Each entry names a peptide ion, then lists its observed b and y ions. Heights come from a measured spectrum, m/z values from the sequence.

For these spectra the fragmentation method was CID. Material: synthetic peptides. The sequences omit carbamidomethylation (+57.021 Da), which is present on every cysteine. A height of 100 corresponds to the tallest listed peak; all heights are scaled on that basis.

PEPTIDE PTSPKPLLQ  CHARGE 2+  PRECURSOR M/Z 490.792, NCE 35
147.076,18.6 [y1]
199.108,30.0 [b2]
256.147,0.2 [b5^2]
260.160,9.5 [y2]
286.140,12.6 [b3]
348.226,8.7 [y6^2]
373.245,3.1 [y3]
391.742,6.5 [y7^2]
417.758,23.8 [b8^2]
442.266,0.6 [y8^2]
470.297,17.7 [y4]
511.287,8.8 [b5]
598.392,8.9 [y5]
608.340,1.6 [b6]
695.445,64.9 [y6]
721.424,14.2 [b7]
782.477,100.0 [y7]
834.508,74.5 [b8]
883.525,16.7 [y8]

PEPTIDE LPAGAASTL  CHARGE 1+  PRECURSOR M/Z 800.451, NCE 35
233.150,0.3 [y2]
282.181,3.8 [b3]
320.182,1.5 [y3]
339.203,7.1 [b4]
391.219,2.1 [y4]
410.240,34.5 [b5]
462.256,3.2 [y5]
481.277,100.0 [b6]
519.277,12.0 [y6]
568.309,31.2 [b7]
590.314,10.6 [y7]
669.357,44.4 [b8]
687.367,51.4 [y8]

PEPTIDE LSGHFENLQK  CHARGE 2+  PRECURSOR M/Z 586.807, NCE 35
201.123,3.9 [b2]
258.145,10.6 [b3]
275.171,6.9 [y2]
316.174,0.4 [y5^2]
336.161,0.9 [b6^2]
388.255,6.8 [y3]
393.182,2.0 [b7^2]
395.204,23.0 [b4]
449.725,6.9 [b8^2]
458.238,87.2 [y7^2]
486.749,100.0 [y8^2]
502.298,22.9 [y4]
530.265,94.7 [y9^2]
542.272,38.8 [b5]
631.341,34.5 [y5]
671.315,15.9 [b6]
778.409,82.6 [y6]
785.358,13.9 [b7]
898.442,25.0 [b8]
915.468,6.8 [y7]
972.490,14.6 [y8]
1026.500,29.6 [b9]
1059.522,3.5 [y9]

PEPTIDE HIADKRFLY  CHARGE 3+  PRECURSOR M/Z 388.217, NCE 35
126.079,0.1 [b2^2]
182.081,11.0 [y1]
219.111,0.1 [b4^2]
251.150,14.3 [b2]
283.158,1.4 [b5^2]
295.165,0.9 [y2]
322.187,1.2 [b3]
361.209,1.0 [b6^2]
363.719,100.0 [y5^2]
421.232,2.6 [y6^2]
434.743,3.0 [b7^2]
437.214,38.6 [b4]
442.234,0.5 [y3]
456.751,6.8 [y7^2]
491.285,19.0 [b8^2]
513.293,9.0 [y8^2]
565.309,0.2 [b5]
598.335,1.8 [y4]
721.410,0.1 [b6]
726.430,0.3 [y5]
841.457,0.2 [y6]
868.479,0.1 [b7]
912.494,0.1 [y7]

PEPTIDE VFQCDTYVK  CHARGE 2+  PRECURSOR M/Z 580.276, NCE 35
246.181,4.4 [y2]
247.144,21.8 [b2]
375.203,12.6 [b3]
393.179,0.3 [y6^2]
409.245,7.8 [y3]
457.208,75.5 [y7^2]
510.292,10.7 [y4]
530.742,51.8 [y8^2]
535.233,4.9 [b4]
625.319,12.2 [y5]
650.260,6.1 [b5]
751.308,3.4 [b6]
785.350,64.7 [y6]
913.408,100.0 [y7]
914.371,33.0 [b7]
1013.440,14.8 [b8]
1060.477,5.5 [y8]

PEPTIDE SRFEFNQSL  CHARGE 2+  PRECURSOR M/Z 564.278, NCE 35
219.134,24.0 [y2]
244.140,5.8 [b2]
334.164,0.1 [b5^2]
347.193,4.7 [y3]
391.185,3.3 [b6^2]
391.209,3.3 [b3]
455.214,10.8 [b7^2]
461.235,14.8 [y4]
498.730,100.0 [b8^2]
520.251,16.2 [b4]
608.304,10.5 [y5]
667.320,24.1 [b5]
737.346,1.7 [y6]
781.363,13.7 [b6]
884.415,9.9 [y7]
909.421,45.6 [b7]
996.453,10.1 [b8]

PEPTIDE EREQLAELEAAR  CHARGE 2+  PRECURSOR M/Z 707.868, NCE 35
246.156,1.4 [y2]
286.151,4.4 [b2]
317.193,23.5 [y3]
364.190,0.4 [b6^2]
380.203,4.1 [y7^2]
415.194,3.5 [b3]
428.712,1.1 [b7^2]
436.745,0.1 [y8^2]
446.236,5.2 [y4]
485.254,2.2 [b8^2]
543.252,5.1 [b4]
549.775,3.4 [b9^2]
559.320,37.7 [y5]
565.296,0.2 [y10^2]
585.293,1.6 [b10^2]
643.347,100.0 [y11^2]
656.336,5.1 [b5]
688.362,10.6 [y6]
727.373,7.1 [b6]
759.400,28.3 [y7]
856.416,25.9 [b7]
872.484,13.5 [y8]
969.500,7.4 [b8]
1000.542,11.1 [y9]
1098.543,27.4 [b9]
1129.585,18.8 [y10]
1169.580,4.7 [b10]
1240.617,12.3 [b11]
1285.686,0.2 [y11]

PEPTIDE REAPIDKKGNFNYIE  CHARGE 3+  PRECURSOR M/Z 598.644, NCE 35
227.624,2.9 [b4^2]
261.145,8.0 [y2]
284.166,1.2 [b5^2]
286.151,1.4 [b2]
341.680,1.7 [b6^2]
357.188,11.2 [b3]
405.727,0.5 [b7^2]
424.208,1.1 [y3]
454.241,6.5 [b4]
469.775,8.4 [b8^2]
492.743,0.3 [y8^2]
498.285,1.5 [b9^2]
538.251,19.7 [y4]
555.307,8.5 [b10^2]
556.790,15.4 [y9^2]
567.325,10.3 [b5]
614.304,0.4 [y10^2]
628.841,9.9 [b11^2]
670.846,0.4 [y11^2]
682.352,30.6 [b6]
685.319,3.3 [y5]
685.862,12.6 [b12^2]
767.394,100.0 [b13^2]
799.362,0.2 [y6]
810.447,4.0 [b7]
819.412,0.9 [y14^2]
823.936,57.9 [b14^2]
856.384,0.6 [y7]
938.542,0.3 [b8]
984.479,1.2 [y8]
995.563,0.1 [b9]
1109.606,0.1 [b10]
1112.573,0.1 [y9]
1227.600,0.2 [y10]
1256.675,0.1 [b11]

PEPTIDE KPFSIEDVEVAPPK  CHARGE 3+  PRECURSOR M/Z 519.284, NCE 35
147.113,0.2 [y1]
171.113,0.3 [y3^2]
187.115,1.2 [b3^2]
206.631,0.6 [y4^2]
226.155,1.1 [b2]
230.631,0.3 [b4^2]
244.166,2.7 [y2]
256.166,4.7 [y5^2]
287.173,0.1 [b5^2]
320.687,3.4 [y6^2]
341.218,82.6 [y3]
351.695,1.6 [b6^2]
370.221,4.5 [y7^2]
373.223,1.7 [b3]
409.208,3.9 [b7^2]
412.255,31.5 [y4]
427.735,6.6 [y8^2]
458.742,27.2 [b8^2]
460.255,2.6 [b4]
492.256,2.5 [y9^2]
511.324,37.3 [y5]
523.264,0.3 [b9^2]
548.798,0.4 [y10^2]
572.798,21.8 [b10^2]
573.340,19.1 [b5]
592.314,0.8 [y11^2]
608.316,100.0 [b11^2]
640.366,40.4 [y6]
656.843,3.4 [b12^2]
665.848,1.8 [y12^2]
702.382,5.9 [b6]
705.369,2.8 [b13^2]
714.374,0.3 [y13^2]
739.435,2.1 [y7]
817.409,11.7 [b7]
854.462,3.8 [y8]
916.477,9.9 [b8]
983.504,0.5 [y9]
1045.520,5.3 [b9]
1144.589,0.2 [b10]
1215.626,0.1 [b11]

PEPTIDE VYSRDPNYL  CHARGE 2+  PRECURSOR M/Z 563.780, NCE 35
263.139,7.5 [b2]
295.165,7.7 [y2]
350.171,0.8 [b3]
359.680,0.1 [b6^2]
389.198,0.1 [y6^2]
409.208,1.2 [y3]
416.701,4.5 [b7^2]
498.233,100.0 [b8^2]
506.261,14.7 [y4]
506.272,14.7 [b4]
514.246,3.5 [y8^2]
621.288,13.4 [y5]
621.299,13.4 [b5]
718.352,0.5 [b6]
777.389,1.8 [y6]
832.395,17.7 [b7]
864.421,29.7 [y7]
995.458,3.1 [b8]
1027.484,1.3 [y8]

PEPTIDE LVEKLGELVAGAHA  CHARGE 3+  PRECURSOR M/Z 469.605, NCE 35
178.090,0.1 [y4^2]
213.160,20.4 [b2]
227.114,4.9 [y2]
263.143,7.0 [y6^2]
292.194,1.0 [b5^2]
298.151,3.5 [y3]
319.685,3.8 [y7^2]
320.705,0.6 [b6^2]
342.202,4.8 [b3]
355.172,35.1 [y4]
384.206,10.2 [y8^2]
385.226,5.5 [b7^2]
412.717,10.9 [y9^2]
426.210,80.5 [y5]
441.768,39.0 [b8^2]
469.259,0.2 [y10^2]
470.297,0.1 [b4]
491.303,26.3 [b9^2]
525.278,19.3 [y6]
526.821,18.0 [b10^2]
533.306,4.4 [y11^2]
555.332,3.7 [b11^2]
583.381,3.1 [b5]
590.850,4.7 [b12^2]
597.828,100.0 [y12^2]
638.362,6.6 [y7]
640.403,5.5 [b6]
647.362,18.9 [y13^2]
767.405,1.4 [y8]
769.445,11.6 [b7]
824.426,6.6 [y9]
882.529,23.6 [b8]
937.510,0.6 [y10]
981.598,2.0 [b9]
1052.635,0.1 [b10]